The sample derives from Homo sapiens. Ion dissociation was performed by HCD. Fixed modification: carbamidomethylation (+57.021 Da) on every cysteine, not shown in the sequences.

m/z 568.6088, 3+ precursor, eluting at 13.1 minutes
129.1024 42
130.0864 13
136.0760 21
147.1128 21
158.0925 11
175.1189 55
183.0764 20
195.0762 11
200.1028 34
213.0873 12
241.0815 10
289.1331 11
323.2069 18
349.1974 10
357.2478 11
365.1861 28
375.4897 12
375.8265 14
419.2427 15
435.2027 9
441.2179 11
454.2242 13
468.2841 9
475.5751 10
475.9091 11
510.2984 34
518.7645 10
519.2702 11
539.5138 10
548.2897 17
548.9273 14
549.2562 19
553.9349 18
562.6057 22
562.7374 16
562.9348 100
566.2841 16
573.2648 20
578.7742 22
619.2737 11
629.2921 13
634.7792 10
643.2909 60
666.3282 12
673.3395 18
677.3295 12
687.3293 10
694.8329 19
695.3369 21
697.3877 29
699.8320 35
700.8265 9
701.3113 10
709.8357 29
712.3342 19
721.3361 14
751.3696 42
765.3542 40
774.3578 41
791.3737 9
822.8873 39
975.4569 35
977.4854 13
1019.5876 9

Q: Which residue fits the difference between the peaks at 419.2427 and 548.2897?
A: Taking the difference yields 129.0470, in agreement with glutamate (E), residue mass 129.0426.

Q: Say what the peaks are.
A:
mz,ion
158.0925,y1-NH3
175.1189,y1
289.1331,y2-NH3
365.1861,b6^2
419.2427,y3
548.2897,y4
562.6057,precursor-H2O^3
562.9348,precursor-NH3^3
566.2841,y9^2
573.2648,b5
578.7742,b10^2
634.7792,b11-NH3^2
643.2909,b11^2
677.3295,y5
699.8320,b12^2
700.8265,y12-H2O^2
709.8357,y12^2
712.3342,b6-NH3
765.3542,b13^2
774.3578,y13^2
791.3737,y6
975.4569,y8

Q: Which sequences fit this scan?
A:
- RETGERPSNEEIMR: 0.99

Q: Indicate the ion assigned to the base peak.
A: Ion precursor-NH3^3 is the peak at m/z 562.9348: the whole peptide after loss of ammonia.

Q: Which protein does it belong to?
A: Mitochondrial proton/calcium exchanger protein (LETM1, O95202), residues 294 to 307.